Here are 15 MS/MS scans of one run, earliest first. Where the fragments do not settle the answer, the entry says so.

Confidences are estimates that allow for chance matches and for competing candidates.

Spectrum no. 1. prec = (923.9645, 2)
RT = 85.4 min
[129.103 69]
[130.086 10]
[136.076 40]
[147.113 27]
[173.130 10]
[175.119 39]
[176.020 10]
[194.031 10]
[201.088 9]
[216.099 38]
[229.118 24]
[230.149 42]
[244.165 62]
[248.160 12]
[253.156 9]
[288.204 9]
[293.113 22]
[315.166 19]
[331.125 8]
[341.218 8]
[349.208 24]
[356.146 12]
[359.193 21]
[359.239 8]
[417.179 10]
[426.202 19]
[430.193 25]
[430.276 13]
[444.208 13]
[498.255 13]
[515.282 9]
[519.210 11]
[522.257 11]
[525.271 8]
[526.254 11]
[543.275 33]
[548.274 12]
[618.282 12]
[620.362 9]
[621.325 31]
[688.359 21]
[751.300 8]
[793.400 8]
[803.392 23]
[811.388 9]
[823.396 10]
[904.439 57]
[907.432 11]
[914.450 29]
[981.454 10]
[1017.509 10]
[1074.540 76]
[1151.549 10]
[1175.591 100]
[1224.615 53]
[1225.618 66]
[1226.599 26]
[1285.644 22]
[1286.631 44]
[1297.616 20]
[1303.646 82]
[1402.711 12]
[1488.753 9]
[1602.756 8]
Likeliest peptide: LDTNVQTGLTDEEAAIR as its M+1 isotope
Match probability: 0.99
Fragment assignments:
175.119	y1
201.088	internal EA
216.099	internal TN
229.118	b2
288.204	y2
315.166	internal TNV
331.125	internal DTN
359.239	y3
426.202	b4-18
430.193	internal DTNV
430.276	y4
444.208	b4
515.282	a5
525.271	b5-18
526.254	b5-17
543.275	b5
688.359	y6
803.392	y7
811.388	b8-18
904.439	y8
914.450	precursor-18^2
1017.509	y9
1074.540	y10
1175.591	y11
1285.644	y12-18
1286.631	y12-17
1303.646	y12
1402.711	y13

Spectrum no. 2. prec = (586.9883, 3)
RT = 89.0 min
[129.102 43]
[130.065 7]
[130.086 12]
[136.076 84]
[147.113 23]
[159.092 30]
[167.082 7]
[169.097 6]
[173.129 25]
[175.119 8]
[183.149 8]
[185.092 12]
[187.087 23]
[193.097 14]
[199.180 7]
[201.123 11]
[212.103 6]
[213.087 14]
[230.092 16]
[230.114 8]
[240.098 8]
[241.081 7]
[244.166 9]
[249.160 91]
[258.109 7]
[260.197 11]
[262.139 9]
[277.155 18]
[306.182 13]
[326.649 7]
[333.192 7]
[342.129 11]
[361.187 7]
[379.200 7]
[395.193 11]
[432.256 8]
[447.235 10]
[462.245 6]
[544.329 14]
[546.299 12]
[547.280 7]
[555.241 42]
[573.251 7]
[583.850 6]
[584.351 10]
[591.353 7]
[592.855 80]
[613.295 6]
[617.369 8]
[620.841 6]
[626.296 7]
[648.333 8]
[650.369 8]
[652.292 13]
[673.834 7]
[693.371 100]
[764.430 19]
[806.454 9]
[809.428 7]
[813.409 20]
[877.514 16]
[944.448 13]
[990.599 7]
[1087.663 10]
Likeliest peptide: QETVDPPLLFNKLDK as its M+2 isotope
Match probability: 0.99
Fragment assignments:
129.102	y1-18
130.086	y1-17
147.113	y1
230.114	a2
240.098	b2-18
241.081	b2-17
258.109	b2
262.139	y2
342.129	b3-17
544.329	y9^2
555.241	b5-18
573.251	b5
583.850	y10-18^2
584.351	y10-18^2 13C
592.855	y10^2
650.369	y11^2
652.292	b6-18
764.430	y6
877.514	y7
990.599	y8

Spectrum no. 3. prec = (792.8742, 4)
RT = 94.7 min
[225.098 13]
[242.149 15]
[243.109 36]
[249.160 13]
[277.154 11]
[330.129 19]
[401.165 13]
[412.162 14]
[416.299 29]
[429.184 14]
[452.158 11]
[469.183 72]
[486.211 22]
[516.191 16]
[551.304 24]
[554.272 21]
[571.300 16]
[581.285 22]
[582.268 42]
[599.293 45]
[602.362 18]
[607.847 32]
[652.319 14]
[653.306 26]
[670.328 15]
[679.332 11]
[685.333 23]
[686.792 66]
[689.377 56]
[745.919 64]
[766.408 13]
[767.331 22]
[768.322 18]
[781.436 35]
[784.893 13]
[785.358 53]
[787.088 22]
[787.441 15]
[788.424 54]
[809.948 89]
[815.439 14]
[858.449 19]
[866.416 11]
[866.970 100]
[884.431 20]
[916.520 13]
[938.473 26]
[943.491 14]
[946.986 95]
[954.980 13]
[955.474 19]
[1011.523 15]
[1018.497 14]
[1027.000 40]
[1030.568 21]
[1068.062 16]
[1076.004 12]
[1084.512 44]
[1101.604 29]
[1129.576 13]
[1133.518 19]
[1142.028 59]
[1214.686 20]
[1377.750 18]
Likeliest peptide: QNWGIADVDDC[Carbamidomethyl]C[Carbamidomethyl]NGALYLANKGEADIKR as its M+2 isotope
Match probability: 0.99
Fragment assignments:
225.098	b2-18
242.149	internal GIA
243.109	b2
249.160	internal LY-28
277.154	internal LY
330.129	internal DVD
401.165	internal ADVD
412.162	b3-17
416.299	y3
429.184	b3
469.183	b4-17
486.211	b4
551.304	y10^2
571.300	a5
581.285	b5-18
582.268	b5-17
599.293	b5
602.362	y5
607.847	y11^2
652.319	b6-18
653.306	b6-17
670.328	b6
689.377	y12^2
745.919	y13^2
781.436	y14^2
785.358	b7
788.424	y7
809.948	y15^2
858.449	y16-17^2
866.416	b8-18
866.970	y16^2
884.431	b8
916.520	y8
938.473	y17-17^2
946.986	y17^2
1018.497	y18-17^2
1027.000	y18^2
1030.568	y9
1076.004	y19-17^2
1084.512	y19^2
1101.604	y10
1133.518	y20-17^2
1142.028	y20^2
1214.686	y11
1377.750	y12

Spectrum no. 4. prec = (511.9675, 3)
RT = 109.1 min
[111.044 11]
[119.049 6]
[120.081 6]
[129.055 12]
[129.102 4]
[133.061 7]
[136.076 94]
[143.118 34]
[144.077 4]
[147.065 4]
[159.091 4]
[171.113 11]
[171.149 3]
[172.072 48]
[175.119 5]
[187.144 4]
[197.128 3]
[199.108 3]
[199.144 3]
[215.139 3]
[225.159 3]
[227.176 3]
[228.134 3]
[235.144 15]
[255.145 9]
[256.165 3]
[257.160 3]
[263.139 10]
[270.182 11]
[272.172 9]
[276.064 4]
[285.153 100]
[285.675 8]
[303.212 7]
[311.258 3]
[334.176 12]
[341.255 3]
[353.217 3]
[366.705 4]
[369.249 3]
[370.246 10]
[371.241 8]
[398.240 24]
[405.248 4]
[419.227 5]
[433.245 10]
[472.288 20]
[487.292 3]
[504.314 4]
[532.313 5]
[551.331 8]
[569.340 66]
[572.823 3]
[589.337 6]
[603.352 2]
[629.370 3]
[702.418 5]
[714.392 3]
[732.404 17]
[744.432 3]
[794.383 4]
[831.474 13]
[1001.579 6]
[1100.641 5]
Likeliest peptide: GIYVVGIVYPTVPR as its M+1 isotope
Match probability: 0.99
Fragment assignments:
136.076	imm. Y
143.118	a2
171.113	b2
171.149	internal VV-28
175.119	y1
197.128	internal VP
199.108	internal PT
199.144	internal VV
228.134	y4-17^2
235.144	internal YV-28
255.145	y2-17
256.165	internal VVG
263.139	internal YV
270.182	internal VGI
272.172	y2
334.176	b3
366.705	y6^2
369.249	internal VVGI
371.241	y3
405.248	a4
419.227	internal YVVG
433.245	b4
472.288	y4
504.314	a5
532.313	b5
551.331	y5-18
569.340	y5
589.337	b6
702.418	b7
714.392	y6-18
732.404	y6
831.474	y7
1001.579	y9
1100.641	y10

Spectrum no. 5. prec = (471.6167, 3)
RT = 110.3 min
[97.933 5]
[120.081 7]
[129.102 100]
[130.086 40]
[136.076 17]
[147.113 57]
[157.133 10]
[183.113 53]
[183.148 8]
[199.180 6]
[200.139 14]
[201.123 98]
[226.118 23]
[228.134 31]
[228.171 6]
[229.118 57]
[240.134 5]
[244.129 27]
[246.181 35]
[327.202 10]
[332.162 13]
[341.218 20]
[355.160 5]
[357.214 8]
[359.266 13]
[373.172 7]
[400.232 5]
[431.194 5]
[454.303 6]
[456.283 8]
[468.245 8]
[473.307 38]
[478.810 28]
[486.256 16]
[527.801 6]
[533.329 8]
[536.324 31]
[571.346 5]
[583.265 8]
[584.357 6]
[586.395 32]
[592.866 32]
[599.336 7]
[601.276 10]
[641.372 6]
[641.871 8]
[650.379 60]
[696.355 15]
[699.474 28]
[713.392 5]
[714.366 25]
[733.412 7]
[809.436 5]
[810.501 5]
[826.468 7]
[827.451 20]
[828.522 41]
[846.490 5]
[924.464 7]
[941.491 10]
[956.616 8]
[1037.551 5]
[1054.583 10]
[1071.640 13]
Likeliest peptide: LDLDKEIINLVK
Match probability: 0.75
Fragment assignments:
129.102	y1-18
130.086	y1-17
147.113	y1
200.139	internal IN-28
201.123	a2
228.134	internal IN
228.171	y2-18
229.118	b2
244.129	internal DK
246.181	y2
327.202	internal NLV
341.218	internal IIN
355.160	internal DKE-18
357.214	internal LDK
359.266	y3
373.172	internal DKE
454.303	internal IINL
456.283	y4-17
473.307	y4
478.810	y8^2
486.256	internal LDKE
536.324	y9^2
584.357	y10-17^2
586.395	y5
592.866	y10^2
641.372	y11-18^2
641.871	y11-17^2
650.379	y11^2
696.355	b6-18
699.474	y6
714.366	b6
809.436	b7-18
810.501	y7-18
827.451	b7
828.522	y7
956.616	y8
1037.551	b9-17
1054.583	b9
1071.640	y9

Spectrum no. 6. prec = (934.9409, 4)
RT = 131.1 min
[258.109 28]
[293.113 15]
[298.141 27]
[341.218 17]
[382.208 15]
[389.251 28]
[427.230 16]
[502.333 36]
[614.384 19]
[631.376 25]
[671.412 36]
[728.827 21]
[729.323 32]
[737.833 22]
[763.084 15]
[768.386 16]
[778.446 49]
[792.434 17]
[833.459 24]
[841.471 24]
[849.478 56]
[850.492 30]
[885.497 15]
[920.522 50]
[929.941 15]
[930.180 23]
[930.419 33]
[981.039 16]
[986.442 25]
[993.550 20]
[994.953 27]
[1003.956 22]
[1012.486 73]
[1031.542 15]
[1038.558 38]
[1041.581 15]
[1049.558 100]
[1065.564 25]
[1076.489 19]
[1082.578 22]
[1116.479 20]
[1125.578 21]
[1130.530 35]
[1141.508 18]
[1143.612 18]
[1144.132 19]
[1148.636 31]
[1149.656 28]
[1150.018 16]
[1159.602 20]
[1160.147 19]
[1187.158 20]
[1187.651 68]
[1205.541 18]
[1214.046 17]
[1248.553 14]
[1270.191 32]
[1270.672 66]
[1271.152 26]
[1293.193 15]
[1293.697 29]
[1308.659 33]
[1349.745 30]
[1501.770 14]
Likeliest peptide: QEFFLKDDAQHDPFWTYEQC[Carbamidomethyl]VEAAFEIGGKK as its M+3 isotope
Match probability: 0.90
Fragment assignments:
258.109	b2
389.251	y4
502.333	y5
631.376	y6
728.827	b12-18^2
729.323	b12-17^2
737.833	b12^2
778.446	y7
849.478	y8
920.522	y9
929.941	precursor-17^4
994.953	b16-17^2
1031.542	y10-18
1049.558	y10
1076.489	b9-18
1130.530	y19^2
1148.636	y11
1205.541	b10-17
1308.659	y12

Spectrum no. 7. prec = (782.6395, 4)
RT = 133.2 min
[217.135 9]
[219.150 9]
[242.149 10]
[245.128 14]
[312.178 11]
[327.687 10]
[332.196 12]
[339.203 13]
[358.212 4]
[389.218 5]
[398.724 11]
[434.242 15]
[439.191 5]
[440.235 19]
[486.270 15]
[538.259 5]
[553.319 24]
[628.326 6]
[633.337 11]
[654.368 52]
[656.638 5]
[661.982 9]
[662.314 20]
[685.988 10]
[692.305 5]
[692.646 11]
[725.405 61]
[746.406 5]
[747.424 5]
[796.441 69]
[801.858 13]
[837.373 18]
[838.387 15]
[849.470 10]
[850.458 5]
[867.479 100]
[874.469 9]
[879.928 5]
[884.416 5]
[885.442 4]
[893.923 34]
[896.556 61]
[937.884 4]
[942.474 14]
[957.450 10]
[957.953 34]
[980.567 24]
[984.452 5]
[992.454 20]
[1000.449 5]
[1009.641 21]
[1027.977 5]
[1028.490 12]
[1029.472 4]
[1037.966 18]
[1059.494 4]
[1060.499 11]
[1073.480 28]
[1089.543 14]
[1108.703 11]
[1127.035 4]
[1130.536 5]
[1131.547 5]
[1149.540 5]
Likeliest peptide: FPLQFLQC[Carbamidomethyl]DMANHALQC[Carbamidomethyl]AIAAATLQHR as its M+2 isotope
Match probability: 0.98
Fragment assignments:
217.135	a2
242.149	internal LQ
245.128	b2
312.178	y2
327.687	y5^2
339.203	internal PLQ
358.212	b3
389.218	internal LQF
398.724	y7^2
434.242	y8^2
440.235	y3
486.270	b4
553.319	y4
633.337	b5
654.368	y5
725.405	y6
796.441	y7
801.858	b13^2
837.373	b14^2
849.470	y8-18
850.458	y8-17
867.479	y8
893.923	b15^2
957.953	b16^2
980.567	y9
1037.966	b17^2
1073.480	b18^2
1149.540	b9

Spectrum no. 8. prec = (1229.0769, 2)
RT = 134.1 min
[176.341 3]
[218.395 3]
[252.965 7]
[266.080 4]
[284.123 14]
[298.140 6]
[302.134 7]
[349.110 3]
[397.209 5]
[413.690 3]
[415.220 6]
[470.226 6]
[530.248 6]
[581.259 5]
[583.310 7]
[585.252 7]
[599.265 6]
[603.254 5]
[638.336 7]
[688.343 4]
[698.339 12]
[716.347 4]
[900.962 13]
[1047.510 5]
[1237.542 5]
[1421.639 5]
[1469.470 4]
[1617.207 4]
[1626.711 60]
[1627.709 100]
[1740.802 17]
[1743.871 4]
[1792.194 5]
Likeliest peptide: LDSVDSVIPYEYSSFDFC[Carbamidomethyl]LAK as its M+2 isotope
Match probability: 0.90
Fragment assignments:
284.123	internal DSV-18
298.140	b3-18
302.134	internal DSV
397.209	b4-18
415.220	b4
530.248	b5
599.265	b6-18
638.336	y5
698.339	b7-18
716.347	b7
1237.542	y10
1626.711	y13
1627.709	y13 13C

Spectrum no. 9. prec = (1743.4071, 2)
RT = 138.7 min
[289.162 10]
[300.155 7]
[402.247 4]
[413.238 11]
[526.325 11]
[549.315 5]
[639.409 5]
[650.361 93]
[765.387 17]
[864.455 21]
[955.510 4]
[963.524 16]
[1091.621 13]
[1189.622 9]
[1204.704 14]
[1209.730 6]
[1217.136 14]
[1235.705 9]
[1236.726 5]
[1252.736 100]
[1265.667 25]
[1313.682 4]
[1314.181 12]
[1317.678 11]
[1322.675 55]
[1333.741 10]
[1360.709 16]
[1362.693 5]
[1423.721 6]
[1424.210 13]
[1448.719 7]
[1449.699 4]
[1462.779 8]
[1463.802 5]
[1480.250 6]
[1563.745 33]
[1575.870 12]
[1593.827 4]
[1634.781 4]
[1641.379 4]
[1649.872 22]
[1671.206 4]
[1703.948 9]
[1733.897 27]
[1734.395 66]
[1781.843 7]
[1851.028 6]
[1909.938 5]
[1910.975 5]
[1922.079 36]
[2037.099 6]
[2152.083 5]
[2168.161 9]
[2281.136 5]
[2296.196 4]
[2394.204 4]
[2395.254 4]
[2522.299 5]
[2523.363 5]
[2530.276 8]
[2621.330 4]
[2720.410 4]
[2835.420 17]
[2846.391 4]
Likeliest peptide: ADLLIISDNPHQMDAFKLEEIKVVDTFLGGR as its M+1 isotope
Match probability: 0.99
Fragment assignments:
289.162	y3
300.155	b3
402.247	y4
413.238	b4
526.325	b5
549.315	y5
639.409	b6
650.361	y6
765.387	y7
864.455	y8
955.510	b9
963.524	y9
1091.621	y10
1189.622	b11
1204.704	y11
1217.136	y21^2
1265.667	y22^2
1313.682	y23-18^2
1314.181	y23-17^2
1317.678	b12
1322.675	y23^2
1333.741	y12
1360.709	b24^2
1423.721	y25^2
1448.719	b13
1462.779	y13
1480.250	y26^2
1563.745	b14
1575.870	y14
1634.781	b15
1641.379	y29-17^2
1649.872	y29^2
1703.948	y15
1733.897	precursor-18^2
1734.395	precursor-17^2
1781.843	b16
1851.028	y16
1909.938	b17
1922.079	y17
2037.099	y18
2152.083	b19
2168.161	y19
2281.136	b20
2296.196	y20
2394.204	b21
2522.299	b22
2530.276	y22
2621.330	b23
2720.410	b24
2835.420	b25
2846.391	y25

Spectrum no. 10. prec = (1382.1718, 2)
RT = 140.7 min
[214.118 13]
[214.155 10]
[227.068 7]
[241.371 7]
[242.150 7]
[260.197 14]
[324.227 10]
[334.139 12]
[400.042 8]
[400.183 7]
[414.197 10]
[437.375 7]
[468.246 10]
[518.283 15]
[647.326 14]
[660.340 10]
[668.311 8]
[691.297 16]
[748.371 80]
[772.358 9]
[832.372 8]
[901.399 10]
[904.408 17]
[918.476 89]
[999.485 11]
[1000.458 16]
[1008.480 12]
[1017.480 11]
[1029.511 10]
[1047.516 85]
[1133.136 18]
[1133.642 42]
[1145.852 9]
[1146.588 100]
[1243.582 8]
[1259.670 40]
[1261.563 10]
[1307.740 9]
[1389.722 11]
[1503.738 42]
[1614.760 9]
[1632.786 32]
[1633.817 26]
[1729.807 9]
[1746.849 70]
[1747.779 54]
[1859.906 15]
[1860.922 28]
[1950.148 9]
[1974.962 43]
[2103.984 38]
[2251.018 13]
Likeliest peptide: VNLGEFEDINEDEIVEGLTEEELK
Match probability: 0.90
Fragment assignments:
214.118	b2
260.197	y2
334.139	internal GEF
414.197	internal NLGE
518.283	y4
647.326	y5
660.340	b6
748.371	y6
772.358	b7-17
904.408	b8
918.476	y8
999.485	b9-18
1000.458	b9-17
1017.480	b9
1029.511	y9-18
1047.516	y9
1146.588	y10
1259.670	y11
1503.738	y13
1614.760	y14-18
1632.786	y14
1729.807	y15-17
1746.849	y15
1859.906	y16
1860.922	y16 13C
1974.962	y17
2103.984	y18
2251.018	y19

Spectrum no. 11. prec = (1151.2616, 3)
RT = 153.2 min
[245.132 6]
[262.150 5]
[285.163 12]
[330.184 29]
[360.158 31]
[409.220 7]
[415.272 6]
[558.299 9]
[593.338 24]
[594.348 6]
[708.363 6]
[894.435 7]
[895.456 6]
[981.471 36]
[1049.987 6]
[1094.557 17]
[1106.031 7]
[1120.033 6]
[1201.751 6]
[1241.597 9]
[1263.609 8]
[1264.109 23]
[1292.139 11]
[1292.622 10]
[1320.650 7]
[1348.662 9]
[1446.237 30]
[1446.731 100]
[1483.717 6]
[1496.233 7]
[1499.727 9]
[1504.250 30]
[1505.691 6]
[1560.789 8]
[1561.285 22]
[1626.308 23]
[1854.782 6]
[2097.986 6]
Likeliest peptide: VVMLDPVLTSALINKN[Deamidated]EEMEQLSWDALFSR as its M+2 isotope
Match probability: 0.40
Next best: VVMLDPVLTSALIN[Deamidated]KNEEMEQLSWDALFSR as its M+2 isotope (0.40); VVMLDPVLTSALINKNEEMEQ[Deamidated]LSWDALFSR as its M+2 isotope (0.10)
Fragment assignments (best match):
245.132	internal ML
262.150	y2
330.184	b3
360.158	internal MLD
409.220	y3
558.299	b5
593.338	y5
708.363	y6
894.435	y7
981.471	y8
1094.557	y9
1106.031	y18^2
1241.597	y21^2
1292.139	y22^2
1348.662	y23^2
1446.731	y25^2
1504.250	y26^2
1560.789	y27^2
1561.285	y27^2 13C
1626.308	y28^2
2097.986	y17

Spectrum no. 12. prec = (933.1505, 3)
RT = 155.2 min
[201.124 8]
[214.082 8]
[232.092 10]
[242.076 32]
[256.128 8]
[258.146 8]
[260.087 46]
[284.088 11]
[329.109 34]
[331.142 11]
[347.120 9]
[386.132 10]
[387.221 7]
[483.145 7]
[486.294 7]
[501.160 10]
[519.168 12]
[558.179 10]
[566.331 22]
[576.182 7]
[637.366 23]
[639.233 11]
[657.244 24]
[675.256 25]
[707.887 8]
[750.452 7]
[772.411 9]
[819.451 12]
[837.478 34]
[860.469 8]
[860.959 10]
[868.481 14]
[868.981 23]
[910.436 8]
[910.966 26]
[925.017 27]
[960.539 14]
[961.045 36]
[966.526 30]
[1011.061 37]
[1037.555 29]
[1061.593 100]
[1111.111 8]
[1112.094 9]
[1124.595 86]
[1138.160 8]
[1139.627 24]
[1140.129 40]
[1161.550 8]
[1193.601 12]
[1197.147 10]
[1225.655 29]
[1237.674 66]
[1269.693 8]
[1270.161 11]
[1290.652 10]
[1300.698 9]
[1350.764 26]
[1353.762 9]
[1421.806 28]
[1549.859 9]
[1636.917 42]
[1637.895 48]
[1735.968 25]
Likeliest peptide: DGSSGDGVTTALVSQALLSAESIAGSFKK as its M+1 isotope
Match probability: 0.99
Fragment assignments:
201.124	internal VT
232.092	a3
242.076	b3-18
258.146	internal GVT
260.087	b3
329.109	b4-18
347.120	b4
386.132	b5-18
387.221	internal TTAL
501.160	b6-18
519.168	b6
558.179	b7-18
566.331	y5
576.182	b7
637.366	y6
657.244	b8-18
675.256	b8
750.452	y7
837.478	y8
868.481	y17^2
868.981	y17^2 13C
925.017	y18^2
960.539	y19^2
961.045	y19^2 13C
966.526	y9
1011.061	y20^2
1037.555	y10
1061.593	y21^2
1111.111	y22^2
1124.595	y11
1139.627	y23^2
1140.129	y23^2 13C
1197.147	y24^2
1225.655	y25^2
1237.674	y12
1350.764	y13
1421.806	y14
1549.859	y15
1636.917	y16
1735.968	y17

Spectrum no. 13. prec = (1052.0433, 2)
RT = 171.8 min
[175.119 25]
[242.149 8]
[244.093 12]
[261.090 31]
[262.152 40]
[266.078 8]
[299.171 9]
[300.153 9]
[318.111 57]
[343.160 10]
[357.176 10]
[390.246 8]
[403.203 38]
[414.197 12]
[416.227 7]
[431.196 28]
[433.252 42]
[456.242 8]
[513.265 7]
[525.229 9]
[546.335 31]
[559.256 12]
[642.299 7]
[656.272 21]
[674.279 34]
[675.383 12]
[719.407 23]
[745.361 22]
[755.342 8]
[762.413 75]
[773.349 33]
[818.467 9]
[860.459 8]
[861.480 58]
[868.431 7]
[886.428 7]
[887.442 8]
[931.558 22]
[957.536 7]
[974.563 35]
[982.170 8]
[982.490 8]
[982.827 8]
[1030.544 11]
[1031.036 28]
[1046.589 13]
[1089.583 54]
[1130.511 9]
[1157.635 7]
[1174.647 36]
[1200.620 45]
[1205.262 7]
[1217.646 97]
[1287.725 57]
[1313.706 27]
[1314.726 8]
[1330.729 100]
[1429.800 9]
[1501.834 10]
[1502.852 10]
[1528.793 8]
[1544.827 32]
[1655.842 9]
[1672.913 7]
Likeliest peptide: MEGLQDVIQDIVSEIK[Carbamyl]SR
Match probability: 0.90
Fragment assignments:
175.119	y1
242.149	internal LQ
244.093	internal QD
261.090	b2
262.152	y2
299.171	internal GLQ
300.153	internal EGL
318.111	b3
343.160	internal QDV
357.176	internal LQD
403.203	a4
414.197	internal GLQD
416.227	y3-17
431.196	b4
433.252	y3
456.242	internal LQDV
546.335	y4
559.256	b5
656.272	b6-18
674.279	b6
675.383	y5
755.342	b7-18
762.413	y6
773.349	b7
861.480	y7
868.431	b8-18
886.428	b8
957.536	y8-17
974.563	y8
1089.583	y9
1200.620	y10-17
1217.646	y10
1313.706	y11-17
1330.729	y11
1429.800	y12
1544.827	y13
1655.842	y14-17

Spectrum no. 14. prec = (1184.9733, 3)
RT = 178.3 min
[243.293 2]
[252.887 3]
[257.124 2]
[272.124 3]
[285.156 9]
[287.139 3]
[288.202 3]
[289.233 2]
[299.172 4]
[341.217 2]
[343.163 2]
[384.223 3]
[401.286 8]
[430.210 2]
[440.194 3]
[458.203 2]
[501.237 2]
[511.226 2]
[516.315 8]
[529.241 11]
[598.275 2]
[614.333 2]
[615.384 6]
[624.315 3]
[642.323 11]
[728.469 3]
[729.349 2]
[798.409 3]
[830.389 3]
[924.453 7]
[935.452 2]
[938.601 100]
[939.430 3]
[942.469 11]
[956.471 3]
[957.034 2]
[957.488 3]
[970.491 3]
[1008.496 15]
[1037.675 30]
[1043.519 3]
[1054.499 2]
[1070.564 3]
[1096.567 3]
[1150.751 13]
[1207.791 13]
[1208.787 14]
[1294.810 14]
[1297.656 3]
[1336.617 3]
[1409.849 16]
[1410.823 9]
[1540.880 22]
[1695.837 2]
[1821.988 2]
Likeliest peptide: EAAWAISNVTAGTAQQIQAVMDSGLVPLIVDILR as its M+2 isotope
Match probability: 0.95
Fragment assignments:
257.124	internal QQ
272.124	b3
288.202	y2
299.172	internal QAV
401.286	y3
430.210	a4
440.194	b4-18
458.203	b4
511.226	b5-18
516.315	y4
529.241	b5
614.333	a6
615.384	y5
624.315	b6-18
642.323	b6
728.469	y6
729.349	b7
924.453	b9-18
938.601	y8
942.469	b9
1037.675	y9
1043.519	b10
1150.751	y10
1207.791	y11
1208.787	y11 13C
1294.810	y12
1409.849	y13
1540.880	y14
1695.837	b17-17

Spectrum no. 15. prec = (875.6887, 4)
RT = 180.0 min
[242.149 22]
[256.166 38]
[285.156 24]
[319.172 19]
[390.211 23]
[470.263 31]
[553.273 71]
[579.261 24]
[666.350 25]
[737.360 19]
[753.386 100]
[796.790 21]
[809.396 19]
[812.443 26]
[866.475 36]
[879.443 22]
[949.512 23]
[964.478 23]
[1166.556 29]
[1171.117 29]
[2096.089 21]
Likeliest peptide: EKMTQIMFETFNSPAMYVAIQAVLSLYASGR as its M+3 isotope
Match probability: 0.45
Next best: EKMTQIMFETFN[Deamidated]SPAMYVAIQAVLSLYASGR as its M+2 isotope (0.10)
Fragment assignments (best match):
242.149	internal QI
319.172	y3
390.211	y4
553.273	y5
666.350	y6
753.386	y7
866.475	y8
1171.117	y22-18^2

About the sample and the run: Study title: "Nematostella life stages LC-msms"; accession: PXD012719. Sample from Nematostella vectensis. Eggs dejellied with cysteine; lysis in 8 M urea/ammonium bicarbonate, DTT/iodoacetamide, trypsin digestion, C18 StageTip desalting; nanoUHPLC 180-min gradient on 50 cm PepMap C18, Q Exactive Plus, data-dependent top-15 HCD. Proteins were subjected to digestion with trypsin. MS/MS fragmentation: HCD.